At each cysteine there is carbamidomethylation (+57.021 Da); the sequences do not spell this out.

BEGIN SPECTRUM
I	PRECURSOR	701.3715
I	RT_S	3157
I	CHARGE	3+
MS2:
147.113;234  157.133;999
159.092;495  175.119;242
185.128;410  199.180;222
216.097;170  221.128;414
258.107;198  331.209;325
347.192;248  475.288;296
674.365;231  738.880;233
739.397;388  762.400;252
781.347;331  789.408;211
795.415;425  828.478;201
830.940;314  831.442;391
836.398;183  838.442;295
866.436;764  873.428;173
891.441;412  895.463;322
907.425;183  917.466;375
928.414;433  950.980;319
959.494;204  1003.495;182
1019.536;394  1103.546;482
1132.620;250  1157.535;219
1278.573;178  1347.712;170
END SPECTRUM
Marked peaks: 147.113 y1 +K, 347.192 y3 +AE, 475.288 y4 +K, 762.400 y7 +TAD, 891.441 y8 +E, 1019.536 y9 +K, 1132.620 y10 +L, 1347.712 y12 +SQ, 674.365 y12²⁺, 738.880 y13²⁺ +E, 795.415 y14²⁺ +L, 830.940 y15²⁺ +A, 895.463 y16²⁺ +E, 959.494 y17²⁺ +Q, 185.128 b2 +AL, 873.428 y8-H2O, 950.980 y17-NH3²⁺, 157.133 a2, 216.097 internal-SQ, 258.107 internal-QE, 831.442 y15²⁺ 13C
Possible sequences: {"ALQEALESQLKETADKAEK": "confident"}
Molecular formula: C89H152N24O34 | Error: +1.1 ppm | Intensity explained: 52% | Cleavages seen: 13 of 18 | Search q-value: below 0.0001 | Species: Ovis aries | Observed mass: 2101.093 Da | Stretches of unproven order: A1-L2, S8-Q9, T13-D15, A17-E18

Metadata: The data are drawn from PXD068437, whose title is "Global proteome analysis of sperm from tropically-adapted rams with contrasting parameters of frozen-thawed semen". The sample was taken from Ovis aries. The enzyme used for digestion was trypsin. Measurements were performed with Q Exactive Plus as the instrument.